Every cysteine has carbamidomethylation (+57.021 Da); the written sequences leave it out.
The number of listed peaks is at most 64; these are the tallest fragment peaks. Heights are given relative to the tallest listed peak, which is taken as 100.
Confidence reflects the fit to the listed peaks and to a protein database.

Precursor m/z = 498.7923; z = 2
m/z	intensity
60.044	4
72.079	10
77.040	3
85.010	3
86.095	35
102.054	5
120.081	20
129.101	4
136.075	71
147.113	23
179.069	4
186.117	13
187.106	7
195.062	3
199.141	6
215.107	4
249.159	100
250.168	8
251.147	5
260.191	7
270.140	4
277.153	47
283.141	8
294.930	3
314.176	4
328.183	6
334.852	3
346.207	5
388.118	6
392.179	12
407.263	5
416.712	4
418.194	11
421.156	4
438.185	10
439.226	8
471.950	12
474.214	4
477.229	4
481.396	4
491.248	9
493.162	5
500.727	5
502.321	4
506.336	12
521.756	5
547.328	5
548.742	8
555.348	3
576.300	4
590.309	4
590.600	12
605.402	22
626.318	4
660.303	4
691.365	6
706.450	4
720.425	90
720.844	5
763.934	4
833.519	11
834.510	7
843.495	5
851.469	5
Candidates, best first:
- YLDVVFLK, confident, 99%
PTMs: none
Molecular formula: C50H77N9O12
Matched intensity: 66%
Backbone bonds with an ion: 6 of 7
Residues the ladder does not order: F6-L7
Annotation: Imm-V 72.08, Imm-L/I 86.10, Imm-F 120.08, y1-H2O 129.10, Imm-Y 136.08, y1 147.11, int VV 199.14, a2 249.16, b2 277.15, int LDV 328.18, b3 392.18, y3 407.26, b4 491.25, y4 506.34, b5 590.31, y5 605.40, y6 720.43, y7 833.52

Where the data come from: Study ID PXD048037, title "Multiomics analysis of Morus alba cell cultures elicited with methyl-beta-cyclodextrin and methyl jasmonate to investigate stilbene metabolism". The sample analysed here came from Morus alba. The sample: material: suspension culture cells; extract: total protein, phenol extraction, tryptic digest; time: 24 h. The peptides result from digestion with trypsin. Spectra from 6550 iFunnel Q-TOF LC/MS, fragmentation method CID.